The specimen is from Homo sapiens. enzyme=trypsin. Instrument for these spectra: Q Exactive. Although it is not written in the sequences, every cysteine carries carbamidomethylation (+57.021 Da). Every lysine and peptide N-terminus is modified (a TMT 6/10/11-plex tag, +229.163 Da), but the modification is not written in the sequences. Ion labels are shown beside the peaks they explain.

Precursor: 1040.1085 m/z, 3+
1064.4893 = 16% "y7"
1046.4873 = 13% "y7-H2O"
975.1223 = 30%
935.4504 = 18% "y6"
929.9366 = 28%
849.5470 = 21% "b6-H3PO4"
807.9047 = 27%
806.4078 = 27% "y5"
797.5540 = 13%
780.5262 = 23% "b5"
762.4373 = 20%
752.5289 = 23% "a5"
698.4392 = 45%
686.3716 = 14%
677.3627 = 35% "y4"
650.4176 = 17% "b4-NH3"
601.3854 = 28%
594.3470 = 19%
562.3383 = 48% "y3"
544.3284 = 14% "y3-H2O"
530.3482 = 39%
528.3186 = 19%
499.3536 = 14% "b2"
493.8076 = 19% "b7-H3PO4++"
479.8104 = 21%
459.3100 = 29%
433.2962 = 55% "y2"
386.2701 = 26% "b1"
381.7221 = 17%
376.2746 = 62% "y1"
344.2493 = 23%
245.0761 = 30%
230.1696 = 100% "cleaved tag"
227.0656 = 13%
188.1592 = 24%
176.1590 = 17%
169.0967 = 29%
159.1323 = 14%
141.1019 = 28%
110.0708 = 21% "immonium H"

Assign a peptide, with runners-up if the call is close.
RLPALS(ph)HS(ph)EGEEDEDEEEDEGK (secure)

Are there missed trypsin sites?
The sequence shows 1: after R1.

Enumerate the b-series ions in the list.
b1, b2 and b5.

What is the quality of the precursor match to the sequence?
The calculated m/z comes out at 1040.1108, for an error of -2.2 ppm.